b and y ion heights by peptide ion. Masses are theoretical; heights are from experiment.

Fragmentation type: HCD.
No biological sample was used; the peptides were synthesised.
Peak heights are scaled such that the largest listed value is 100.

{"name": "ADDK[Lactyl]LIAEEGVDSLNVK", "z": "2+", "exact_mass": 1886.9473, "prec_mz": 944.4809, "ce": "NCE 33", "mz_values": [1386.747, 1273.663, 1160.579, 1089.542, 960.500, 831.457, 774.436, 728.383, 675.367, 615.298, 560.340, 529.256, 502.214, 473.308, 360.224, 302.098, 246.181, 187.071, 147.113], "intensity_values": [21, 67, 100, 30, 22, 34, 5, 12, 20, 48, 32, 5, 55, 8, 29, 10, 6, 4, 10], "assignment": ["y13", "y12", "y11", "y10", "y9", "y8", "y7", "b6", "y6", "b5", "y5", "b9++", "b4", "y4", "y3", "b3", "y2", "b2", "y1"]}

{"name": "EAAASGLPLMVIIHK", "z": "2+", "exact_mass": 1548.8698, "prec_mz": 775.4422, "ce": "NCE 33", "mz_values": [1349.797, 1278.760, 1207.723, 1120.691, 1063.670, 950.586, 740.449, 609.408, 600.299, 510.340, 487.215, 475.796, 397.256, 343.161, 284.172, 272.124, 201.087, 147.113], "intensity_values": [4, 11, 29, 25, 7, 100, 8, 9, 4, 19, 8, 10, 23, 9, 23, 35, 26, 21], "assignment": ["y13", "y12", "y11", "y10", "y9", "y8", "y6", "y5", "b7", "y4", "b6", "y8++", "y3", "b4", "y2", "b3", "b2", "y1"]}

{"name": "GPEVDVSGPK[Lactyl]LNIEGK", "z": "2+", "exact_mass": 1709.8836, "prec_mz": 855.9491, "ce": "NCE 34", "mz_values": [1427.774, 1328.706, 1213.679, 1114.610, 1027.578, 970.557, 673.388, 597.288, 560.304, 498.219, 485.782, 446.261, 383.193, 333.177, 284.124, 204.134, 155.081, 147.113], "intensity_values": [8, 28, 16, 65, 42, 23, 21, 4, 26, 22, 3, 6, 14, 22, 100, 22, 53, 20], "assignment": ["y13", "y12", "y11", "y10", "y9", "y8", "y6", "b6", "y5", "b5", "y8++", "y4", "b4", "y3", "b3", "y2", "b2", "y1"]}

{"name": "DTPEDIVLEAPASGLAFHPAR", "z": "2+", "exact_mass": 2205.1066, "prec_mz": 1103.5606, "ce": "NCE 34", "mz_values": [1648.917, 1535.833, 1436.765, 1323.680, 1194.638, 1123.601, 1026.548, 1012.483, 955.511, 868.479, 770.357, 698.373, 671.288, 627.336, 562.304, 558.204, 480.268, 443.177, 343.209, 175.119], "intensity_values": [5, 28, 53, 46, 63, 100, 5, 3, 6, 3, 10, 10, 19, 4, 3, 13, 9, 7, 27, 18], "assignment": ["y16", "y15", "y14", "y13", "y12", "y11", "y10", "b9", "y9", "y8", "b7", "y6", "b6", "y5", "y11++", "b5", "y4", "b4", "y3", "y1"]}

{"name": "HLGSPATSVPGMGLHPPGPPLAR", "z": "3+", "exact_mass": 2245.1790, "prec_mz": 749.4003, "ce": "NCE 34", "mz_values": [1582.852, 1442.721, 1396.752, 1305.662, 1299.699, 1192.578, 1135.556, 1111.637, 998.525, 947.495, 941.532, 926.499, 850.442, 842.454, 804.473, 791.930, 751.373, 721.864, 707.420, 698.880, 653.335, 610.367, 563.294, 553.346, 471.269, 402.740, 395.204, 354.214, 308.172, 277.176, 251.150, 175.119], "intensity_values": [3, 3, 46, 16, 4, 14, 3, 7, 7, 16, 10, 10, 14, 3, 100, 2, 3, 5, 25, 18, 4, 6, 3, 3, 5, 26, 9, 11, 5, 2, 42, 18], "assignment": ["y16", "b15", "y14", "b14", "y13", "b13", "b12", "y11", "y21++", "b10", "y9", "y19++", "b9", "y17++", "y8", "y16++", "b8", "b15++", "y7", "y14++", "b14++", "y6", "b6", "y5", "y9++", "y8++", "b4", "y7++", "b3", "y5++", "b2", "y1"]}

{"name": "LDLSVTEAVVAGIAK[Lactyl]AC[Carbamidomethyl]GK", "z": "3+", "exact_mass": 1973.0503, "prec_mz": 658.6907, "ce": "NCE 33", "mz_values": [1027.567, 928.499, 876.461, 829.430, 758.393, 528.303, 438.734, 429.234, 364.165, 342.202, 229.118, 204.134, 147.113], "intensity_values": [22, 58, 69, 90, 38, 11, 16, 14, 20, 16, 100, 62, 47], "assignment": ["b10", "b9", "y8", "b8", "b7", "b5", "y8++", "b4", "y3", "b3", "b2", "y2", "y1"]}

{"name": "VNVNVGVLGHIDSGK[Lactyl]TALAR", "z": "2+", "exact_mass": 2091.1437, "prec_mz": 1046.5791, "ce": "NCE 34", "mz_values": [1665.928, 1566.860, 1509.838, 1410.770, 1297.686, 1240.664, 1103.605, 990.521, 875.495, 833.468, 788.462, 783.934, 705.889, 682.388, 620.836, 583.320, 531.325, 526.298, 427.230, 313.187, 214.119, 175.119], "intensity_values": [8, 71, 15, 68, 100, 39, 51, 40, 52, 11, 7, 28, 11, 10, 9, 12, 8, 9, 44, 29, 74, 35], "assignment": ["y16", "y15", "y14", "y13", "y12", "y11", "y10", "y9", "y8", "y16++", "y7", "y15++", "y13++", "b7", "y11++", "b6", "y5", "b5", "b4", "b3", "b2", "y1"]}